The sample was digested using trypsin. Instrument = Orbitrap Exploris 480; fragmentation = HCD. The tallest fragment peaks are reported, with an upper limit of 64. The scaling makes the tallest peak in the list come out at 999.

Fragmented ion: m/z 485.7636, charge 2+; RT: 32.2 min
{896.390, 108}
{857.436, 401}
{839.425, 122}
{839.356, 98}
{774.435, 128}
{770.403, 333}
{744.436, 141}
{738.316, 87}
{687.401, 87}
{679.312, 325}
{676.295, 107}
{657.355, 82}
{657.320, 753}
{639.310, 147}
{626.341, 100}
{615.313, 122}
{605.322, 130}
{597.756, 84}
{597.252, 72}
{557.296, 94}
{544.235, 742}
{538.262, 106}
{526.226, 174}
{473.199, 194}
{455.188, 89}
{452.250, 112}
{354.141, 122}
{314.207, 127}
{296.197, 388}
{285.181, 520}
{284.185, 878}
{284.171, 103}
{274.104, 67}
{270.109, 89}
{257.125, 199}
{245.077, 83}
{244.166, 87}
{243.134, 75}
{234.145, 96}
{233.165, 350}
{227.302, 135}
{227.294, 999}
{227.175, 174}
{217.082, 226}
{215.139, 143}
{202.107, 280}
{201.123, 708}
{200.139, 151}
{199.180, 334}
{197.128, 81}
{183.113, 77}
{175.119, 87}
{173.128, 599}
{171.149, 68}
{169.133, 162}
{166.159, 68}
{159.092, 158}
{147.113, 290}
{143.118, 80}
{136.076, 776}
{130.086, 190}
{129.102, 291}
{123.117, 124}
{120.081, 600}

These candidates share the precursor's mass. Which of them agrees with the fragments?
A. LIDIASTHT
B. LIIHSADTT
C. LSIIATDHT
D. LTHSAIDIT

The answer is LSIIATDHT, option C.

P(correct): 99%
Peak identities:
  257.125 y2
  473.199 y4
  544.235 y5
  657.320 y6
  770.403 y7
  857.436 y8
  201.123 b2
  314.207 b3
  354.141 y3-H2O
  455.188 y4-H2O
  526.226 y5-H2O
  639.310 y6-H2O
  839.425 y8-H2O
  183.113 b2-H2O
  296.197 b3-H2O
  173.128 a2